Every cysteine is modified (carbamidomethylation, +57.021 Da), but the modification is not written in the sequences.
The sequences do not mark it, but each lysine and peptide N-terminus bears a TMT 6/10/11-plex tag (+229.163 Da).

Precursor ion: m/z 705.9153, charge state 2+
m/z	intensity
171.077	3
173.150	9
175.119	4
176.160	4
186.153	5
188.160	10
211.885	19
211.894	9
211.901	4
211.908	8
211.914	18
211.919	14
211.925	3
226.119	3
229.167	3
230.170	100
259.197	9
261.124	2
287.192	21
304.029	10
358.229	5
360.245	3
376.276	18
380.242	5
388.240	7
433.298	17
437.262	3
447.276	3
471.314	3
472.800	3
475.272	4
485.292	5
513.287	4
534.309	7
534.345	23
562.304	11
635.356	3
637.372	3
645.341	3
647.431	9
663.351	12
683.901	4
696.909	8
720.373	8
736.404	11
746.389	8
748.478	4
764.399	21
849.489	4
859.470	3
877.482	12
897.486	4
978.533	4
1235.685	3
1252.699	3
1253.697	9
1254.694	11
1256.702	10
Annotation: [(376.276, "y1 +K"), (433.298, "y2 +G"), (534.345, "y3 +T"), (647.431, "y4 +I"), (748.478, "y5 +T"), (287.192, "b1 +G"), (388.240, "b2 +T"), (475.272, "b3 +S"), (562.304, "b4 +S"), (663.351, "b5 +T"), (764.399, "b6 +T"), (877.482, "b7 +I"), (978.533, "b8 +T"), (645.341, "b5-H2O"), (746.389, "b6-H2O"), (859.470, "b7-H2O"), (259.197, "a1"), (360.245, "a2"), (447.276, "a3"), (534.309, "a4"), (635.356, "a5"), (736.404, "a6"), (849.489, "a7"), (696.909, "precursor-H2O^2"), (230.170, "tag ion")]
Proposed sequence: GTSSTTITGK
Estimated confidence: 0.99
Formula: C54[13C]8H109N13[15N]2O21
Calculated mass: 1409.8132 Da
Share of listed intensity explained: 61%
Backbone bonds with an ion: 9 of 9
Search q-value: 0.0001
Source protein: Plasminogen (Plg, P20918)
Residues: 387-396
Protein's organism: Mus musculus
Precursor neutral mass: 1409.816 Da
Residues the ladder does not order: none

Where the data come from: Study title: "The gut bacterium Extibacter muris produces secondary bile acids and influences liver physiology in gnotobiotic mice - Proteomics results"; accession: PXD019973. Sampled organism(s): Mus musculus. Experimental condition: material: liver. Peptides were produced with trypsin as the protease. MS used: Q Exactive HF.